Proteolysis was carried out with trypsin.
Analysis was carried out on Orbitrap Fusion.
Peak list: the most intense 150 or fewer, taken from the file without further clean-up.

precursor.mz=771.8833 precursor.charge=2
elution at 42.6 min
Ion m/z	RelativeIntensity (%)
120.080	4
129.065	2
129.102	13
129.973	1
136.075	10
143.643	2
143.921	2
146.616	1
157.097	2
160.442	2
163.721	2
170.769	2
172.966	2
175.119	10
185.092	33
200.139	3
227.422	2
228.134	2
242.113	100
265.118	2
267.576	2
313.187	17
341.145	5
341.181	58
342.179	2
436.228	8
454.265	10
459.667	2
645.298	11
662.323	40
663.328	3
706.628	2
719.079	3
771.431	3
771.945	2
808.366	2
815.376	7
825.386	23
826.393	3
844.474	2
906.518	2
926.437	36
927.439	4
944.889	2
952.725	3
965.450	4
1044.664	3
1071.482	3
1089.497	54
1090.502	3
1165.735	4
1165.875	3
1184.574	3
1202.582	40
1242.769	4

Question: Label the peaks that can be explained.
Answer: y1 at 175.119 | y3 at 436.228 | y5 at 662.323 | y6 at 825.386 | y7 at 926.437 | y8 at 1089.497 | y9 at 1202.582 | b2 at 185.092 | b3 at 242.113 | b4 at 341.181 | b5 at 454.265 | y5-NH3 at 645.298 | y6-NH3 at 808.366 | y8-H2O at 1071.482 | y9-H2O at 1184.574 | a2 at 157.097 | a4 at 313.187 | internal AG at 129.065 | internal AGV at 228.134 | internal YT at 265.118 | internal PEN at 341.145 | Imm-F at 120.080 | Imm-Y at 136.075 | y5 iso1 at 663.328 | y6 iso1 at 826.393 | y7 iso1 at 927.439 | y8 iso1 at 1090.502

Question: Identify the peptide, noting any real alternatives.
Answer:
1. [+42.0106]-AAGVLYTYPENFR - confident

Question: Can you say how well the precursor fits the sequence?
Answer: Error +0.4 ppm vs. calculated m/z 771.8830.